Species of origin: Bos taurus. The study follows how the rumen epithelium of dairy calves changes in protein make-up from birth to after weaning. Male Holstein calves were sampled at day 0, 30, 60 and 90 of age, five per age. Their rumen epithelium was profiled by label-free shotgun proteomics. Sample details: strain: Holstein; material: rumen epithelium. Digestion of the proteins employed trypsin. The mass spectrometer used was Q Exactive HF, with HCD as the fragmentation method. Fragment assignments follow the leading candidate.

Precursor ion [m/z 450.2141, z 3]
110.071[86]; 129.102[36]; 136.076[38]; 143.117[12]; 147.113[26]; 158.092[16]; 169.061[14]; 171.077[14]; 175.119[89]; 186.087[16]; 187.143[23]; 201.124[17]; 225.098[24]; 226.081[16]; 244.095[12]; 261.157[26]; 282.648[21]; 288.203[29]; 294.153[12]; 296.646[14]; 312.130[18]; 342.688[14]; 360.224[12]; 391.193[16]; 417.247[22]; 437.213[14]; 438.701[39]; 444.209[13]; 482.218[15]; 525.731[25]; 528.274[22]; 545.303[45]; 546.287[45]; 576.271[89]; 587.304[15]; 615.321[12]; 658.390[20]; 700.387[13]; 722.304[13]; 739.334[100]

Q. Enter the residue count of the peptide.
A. The peptide is 12 residues long.

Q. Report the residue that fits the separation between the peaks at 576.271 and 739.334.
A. The separation is 163.063, consistent with tyrosine (Y) at residue mass 163.063.

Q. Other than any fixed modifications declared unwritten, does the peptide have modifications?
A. Nope.

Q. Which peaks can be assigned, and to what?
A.
y1+ 175.119
y3+ 391.193
y5+ 576.271
y6+ 739.334
y7++ 438.701
y8++ 482.218
y9++ 525.731
b2+ 186.087
y6-NH3+ 722.304
b2-NH3+ 169.061
b6-H2O++ 296.646
a2+ 158.092
p-H2O+++ 444.209
int LS 201.124
int SH 225.098
int SSH 312.130
imm. H 110.071
imm. Y 136.076

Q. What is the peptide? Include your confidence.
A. QGLSSHYGQTDR (prob. 0.99)

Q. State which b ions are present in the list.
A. b2.

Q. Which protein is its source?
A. Repetin (RPTN, A0A3Q1M4I0), residues 344 to 355.

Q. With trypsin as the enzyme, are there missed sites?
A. Count: 0.

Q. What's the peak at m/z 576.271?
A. m/z 576.271, ion y5+, the last 5 residues (GQTDR), charge 1+.